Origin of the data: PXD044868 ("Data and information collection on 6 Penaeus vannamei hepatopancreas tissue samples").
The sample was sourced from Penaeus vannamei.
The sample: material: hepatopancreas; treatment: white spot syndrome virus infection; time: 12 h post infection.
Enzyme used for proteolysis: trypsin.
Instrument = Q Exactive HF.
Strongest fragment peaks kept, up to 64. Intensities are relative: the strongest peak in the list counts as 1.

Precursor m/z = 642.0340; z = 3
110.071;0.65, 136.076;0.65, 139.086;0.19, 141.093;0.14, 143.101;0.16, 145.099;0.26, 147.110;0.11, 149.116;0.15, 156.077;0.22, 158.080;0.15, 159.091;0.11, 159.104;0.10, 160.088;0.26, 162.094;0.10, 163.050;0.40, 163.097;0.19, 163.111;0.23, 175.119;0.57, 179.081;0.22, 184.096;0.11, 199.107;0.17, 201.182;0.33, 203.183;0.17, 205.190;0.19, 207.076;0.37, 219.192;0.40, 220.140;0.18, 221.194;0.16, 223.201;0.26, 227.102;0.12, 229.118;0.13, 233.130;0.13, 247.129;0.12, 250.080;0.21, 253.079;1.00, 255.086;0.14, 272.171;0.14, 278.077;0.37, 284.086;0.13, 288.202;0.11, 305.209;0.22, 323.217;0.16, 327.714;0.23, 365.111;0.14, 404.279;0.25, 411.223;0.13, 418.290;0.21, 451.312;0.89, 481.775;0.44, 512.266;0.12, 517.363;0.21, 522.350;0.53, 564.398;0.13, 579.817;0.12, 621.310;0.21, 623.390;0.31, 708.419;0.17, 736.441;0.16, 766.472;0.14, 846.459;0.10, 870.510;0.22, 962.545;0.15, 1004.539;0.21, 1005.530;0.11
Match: (+304.21)-VIHFENNPFAK(+304.21) [very high]
Precursor mass error: -1.4 ppm; Share of listed intensity explained: 22%; Bond coverage: 6 of 10; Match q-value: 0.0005; Protein match: Putative mitotic spindle assembly checkpoint protein MAD1-like (C7M84_016535, A0A423SMY1)
Ions assigned: 451.312: y1, 522.350: y2, 766.472: y4, 404.279: b1, 517.363: b2, 327.714: b3++, 579.817: b7++, 962.545: prec++, 110.071: Imm-H, 305.209: tag ion